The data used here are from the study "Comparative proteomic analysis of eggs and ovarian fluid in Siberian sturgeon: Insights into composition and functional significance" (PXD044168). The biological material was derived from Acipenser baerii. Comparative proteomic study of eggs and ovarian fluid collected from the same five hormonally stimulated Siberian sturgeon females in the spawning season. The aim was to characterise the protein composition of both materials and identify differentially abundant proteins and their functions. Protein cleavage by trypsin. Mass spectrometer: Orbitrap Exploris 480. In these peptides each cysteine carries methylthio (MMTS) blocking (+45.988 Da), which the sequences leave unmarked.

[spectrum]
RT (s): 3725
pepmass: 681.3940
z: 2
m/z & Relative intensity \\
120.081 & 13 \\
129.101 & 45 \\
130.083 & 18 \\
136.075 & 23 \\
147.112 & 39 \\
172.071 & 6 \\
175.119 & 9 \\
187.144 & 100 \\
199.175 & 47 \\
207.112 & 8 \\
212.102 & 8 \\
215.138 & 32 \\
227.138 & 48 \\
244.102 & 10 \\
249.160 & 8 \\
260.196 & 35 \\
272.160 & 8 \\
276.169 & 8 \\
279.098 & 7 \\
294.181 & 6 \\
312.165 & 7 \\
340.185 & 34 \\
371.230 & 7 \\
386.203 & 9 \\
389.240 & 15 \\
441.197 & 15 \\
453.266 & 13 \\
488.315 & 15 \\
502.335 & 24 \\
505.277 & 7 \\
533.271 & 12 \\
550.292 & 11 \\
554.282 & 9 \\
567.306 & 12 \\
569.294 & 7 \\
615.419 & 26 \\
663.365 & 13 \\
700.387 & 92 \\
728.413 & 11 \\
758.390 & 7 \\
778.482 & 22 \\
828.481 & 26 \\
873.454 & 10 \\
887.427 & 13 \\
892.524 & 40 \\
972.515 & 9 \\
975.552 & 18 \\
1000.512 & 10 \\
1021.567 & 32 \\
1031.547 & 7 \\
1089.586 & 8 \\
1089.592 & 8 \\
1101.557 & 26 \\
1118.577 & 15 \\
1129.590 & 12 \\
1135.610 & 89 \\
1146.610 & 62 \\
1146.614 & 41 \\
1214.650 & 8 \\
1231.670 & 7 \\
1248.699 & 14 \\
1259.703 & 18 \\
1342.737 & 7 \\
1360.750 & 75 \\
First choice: ILNENYILTLR
Match probability: 99%
Other contenders: none found
Modifications: none | Molecular formula: C62H104N16O18 | Mass error: +1.5 ppm | Explained intensity: 22% | Bonds covered: 8 of 10 | Measured neutral mass: 1360.773 Da | Residues the ladder does not order: L8-L10
Explained peaks:
136.075,imm. Y
175.119,y1
502.335,y4
615.419,y5
778.482,y6
892.524,y7
1021.567,y8
1118.577,y9-NH3
1135.610,y9
1231.670,y10-NH3
1248.699,y10